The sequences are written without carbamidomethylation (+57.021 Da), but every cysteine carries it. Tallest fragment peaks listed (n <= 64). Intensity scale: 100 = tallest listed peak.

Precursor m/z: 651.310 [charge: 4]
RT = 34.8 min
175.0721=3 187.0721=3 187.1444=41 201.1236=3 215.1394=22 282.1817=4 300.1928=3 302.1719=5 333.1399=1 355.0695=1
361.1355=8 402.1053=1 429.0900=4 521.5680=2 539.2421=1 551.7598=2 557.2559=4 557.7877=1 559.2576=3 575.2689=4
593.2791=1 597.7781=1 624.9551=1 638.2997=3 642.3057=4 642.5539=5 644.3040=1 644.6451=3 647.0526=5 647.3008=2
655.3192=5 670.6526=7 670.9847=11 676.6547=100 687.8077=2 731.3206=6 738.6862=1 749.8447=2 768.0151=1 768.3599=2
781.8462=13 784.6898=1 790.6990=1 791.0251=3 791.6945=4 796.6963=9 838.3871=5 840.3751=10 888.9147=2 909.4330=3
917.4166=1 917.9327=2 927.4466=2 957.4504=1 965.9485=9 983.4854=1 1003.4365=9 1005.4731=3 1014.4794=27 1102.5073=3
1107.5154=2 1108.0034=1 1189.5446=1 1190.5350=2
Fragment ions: 175.0721 = int(SS); 187.0721 = int(GE); 187.1444 = a2; 201.1236 = int(LS); 215.1394 = b2; 302.1719 = b3; 361.1355 = int(SSGE); 521.5680 = y13+++; 557.2559 = b6-H2O; 559.2576 = y14+++; 575.2689 = b6; 597.7781 = y22++++; 644.3040 = y17+++; 647.0526 = prec-NH3++++; 647.3008 = prec-NH3++++ isotope; 676.6547 = y18+++; 687.8077 = y11++; 731.3206 = y12++; 749.8447 = y13-CH4SO++; 781.8462 = y13++; 796.6963 = y22+++; 838.3871 = y14++; 888.9147 = y15++; 909.4330 = b10-H2O; 917.4166 = y16++; 927.4466 = b10; 965.9485 = y17++; 1005.4731 = y18-H2O++; 1014.4794 = y18++; 1107.5154 = y20++
Peptide: TLSSGEPPGTLTSAM[Oxidation]THDEDLDRR (prob. 0.90)
Calculated monoisotopic mass: 2601.1977 Da; Explained intensity: 73%; Protein: Coiled-coil domain-containing protein 93 (CCDC93, Q567U6); Organism: Homo sapiens; Observed mass: 2601.211 Da; Residues whose order the peaks leave open: T1-L2, G5-E6, A14-R24

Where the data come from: organism=Homo sapiens. Proteins were subjected to digestion with trypsin. Fragment ions were generated by HCD.